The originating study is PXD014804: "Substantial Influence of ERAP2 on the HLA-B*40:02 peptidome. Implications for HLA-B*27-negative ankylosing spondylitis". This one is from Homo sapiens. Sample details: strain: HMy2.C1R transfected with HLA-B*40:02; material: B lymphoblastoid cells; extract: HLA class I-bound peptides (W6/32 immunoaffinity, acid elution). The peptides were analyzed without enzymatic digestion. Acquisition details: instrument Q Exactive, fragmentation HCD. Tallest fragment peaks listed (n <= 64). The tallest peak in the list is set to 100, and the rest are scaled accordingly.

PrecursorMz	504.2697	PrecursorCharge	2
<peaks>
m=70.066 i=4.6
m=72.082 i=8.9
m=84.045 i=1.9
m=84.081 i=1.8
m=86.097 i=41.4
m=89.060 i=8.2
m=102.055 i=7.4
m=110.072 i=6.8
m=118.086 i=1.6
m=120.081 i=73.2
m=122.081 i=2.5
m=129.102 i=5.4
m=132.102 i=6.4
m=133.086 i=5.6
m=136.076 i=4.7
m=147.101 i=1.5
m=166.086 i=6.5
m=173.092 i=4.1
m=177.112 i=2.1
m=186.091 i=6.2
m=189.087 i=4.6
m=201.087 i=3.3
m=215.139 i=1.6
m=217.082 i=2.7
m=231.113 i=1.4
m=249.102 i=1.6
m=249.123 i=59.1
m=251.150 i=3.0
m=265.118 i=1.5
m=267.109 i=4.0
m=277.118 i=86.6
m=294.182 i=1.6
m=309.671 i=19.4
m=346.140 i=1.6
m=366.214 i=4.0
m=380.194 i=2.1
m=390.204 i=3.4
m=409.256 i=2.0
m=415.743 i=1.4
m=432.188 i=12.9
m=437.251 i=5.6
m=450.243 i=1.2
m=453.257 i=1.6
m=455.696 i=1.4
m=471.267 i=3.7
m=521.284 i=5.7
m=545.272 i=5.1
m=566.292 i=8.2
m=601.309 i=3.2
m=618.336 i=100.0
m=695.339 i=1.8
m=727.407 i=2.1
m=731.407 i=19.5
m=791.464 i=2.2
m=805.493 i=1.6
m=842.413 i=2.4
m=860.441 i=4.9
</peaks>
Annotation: 166.09 y1 +F, 450.24 y3 +QR, 521.28 y4 +A, 618.34 y5 +P, 309.67 y5²⁺, 366.21 y6²⁺ +I, 277.12 b2 +FE, 390.20 b3 +I, 601.31 y5-NH3, 249.12 a2, 453.26 int. PAQR, 70.07 imm. P, 84.05 imm. E-H2O, 86.10 imm. L/I, 102.06 imm. E, 120.08 imm. F
ID: FEIPAQRF
Estimated probability: 99%
Molecular formula: C48H70N12O12 | Calculated mass: 1006.5236 Da | Precursor error: +1.2 ppm | Matched intensity: 71% | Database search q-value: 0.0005 | Protein match: Homeobox protein HMX3 (HMX3, A6NHT5) | Species: Homo sapiens | Neutral mass: 1006.525 Da | Order not fixed by the main ion series: F1-E2, Q6-R7